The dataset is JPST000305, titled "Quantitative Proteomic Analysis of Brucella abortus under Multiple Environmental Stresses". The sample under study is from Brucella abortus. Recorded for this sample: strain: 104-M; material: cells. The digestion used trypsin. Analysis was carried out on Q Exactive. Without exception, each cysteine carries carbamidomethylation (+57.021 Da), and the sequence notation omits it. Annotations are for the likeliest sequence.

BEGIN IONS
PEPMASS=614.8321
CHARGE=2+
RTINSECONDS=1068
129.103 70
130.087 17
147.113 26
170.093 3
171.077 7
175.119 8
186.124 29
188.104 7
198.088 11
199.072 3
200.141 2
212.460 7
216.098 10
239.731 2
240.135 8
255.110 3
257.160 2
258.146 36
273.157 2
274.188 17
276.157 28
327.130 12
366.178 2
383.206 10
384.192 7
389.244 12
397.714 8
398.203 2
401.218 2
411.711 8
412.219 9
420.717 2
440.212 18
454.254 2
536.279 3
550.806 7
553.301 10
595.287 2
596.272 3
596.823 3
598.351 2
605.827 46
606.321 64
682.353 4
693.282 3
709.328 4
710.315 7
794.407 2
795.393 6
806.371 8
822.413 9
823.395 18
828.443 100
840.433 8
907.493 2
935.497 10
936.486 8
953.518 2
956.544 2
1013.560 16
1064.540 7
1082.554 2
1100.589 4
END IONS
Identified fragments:
147.113 y1
276.157 y2
389.244 y3
828.443 y7
956.544 y8
1013.560 y9
1100.589 y10
550.806 y10^2
216.098 b2
401.218 b4
840.433 b8
420.717 b8^2
953.518 b9
1082.554 b10
129.103 y1-H2O
130.087 y1-NH3
258.146 y2-H2O
598.351 y5-H2O
198.088 b2-H2O
199.072 b2-NH3
255.110 b3-H2O
383.206 b4-H2O
384.192 b4-NH3
595.287 b6-H2O
596.272 b6-NH3
709.328 b7-H2O
710.315 b7-NH3
822.413 b8-H2O
823.395 b8-NH3
411.711 b8-H2O^2
935.497 b9-H2O
936.486 b9-NH3
1064.540 b10-H2O
188.104 a2
605.827 p-H2O^2
606.321 p-NH3^2
186.124 internal GK
273.157 internal SGK
327.130 internal PDN
398.203 internal GKPD
553.301 internal PDNII
Call: QSGKPDNIIEK (confidence 99%)
Calculated monoisotopic mass: 1227.6459 Da
Precursor mass error: +3.0 ppm
Backbone bonds with an ion: 7 of 10
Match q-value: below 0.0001
Organism: Brucella abortus
Order not shown by the fragments: P5-I8